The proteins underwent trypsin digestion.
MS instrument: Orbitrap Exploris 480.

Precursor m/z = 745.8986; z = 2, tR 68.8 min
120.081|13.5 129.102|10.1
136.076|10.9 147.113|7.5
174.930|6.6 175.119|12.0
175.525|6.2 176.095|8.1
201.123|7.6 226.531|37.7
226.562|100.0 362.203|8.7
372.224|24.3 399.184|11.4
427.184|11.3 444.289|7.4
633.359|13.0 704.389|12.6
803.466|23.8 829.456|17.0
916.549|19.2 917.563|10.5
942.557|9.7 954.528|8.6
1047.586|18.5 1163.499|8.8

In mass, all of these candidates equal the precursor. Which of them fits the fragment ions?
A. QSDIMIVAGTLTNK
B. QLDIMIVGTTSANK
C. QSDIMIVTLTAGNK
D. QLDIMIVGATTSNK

Select A (QSDIMIVAGTLTNK). Count the b and y ions that match: 7 for A, 1 for B, 5 for C and 1 for D.

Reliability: high, 99%
Peak identities:
803.466  y8
916.549  y9
1047.586  y10
633.359  y6
704.389  y7
427.184  b4-17
129.102  y1-18
362.203  y3
147.113  y1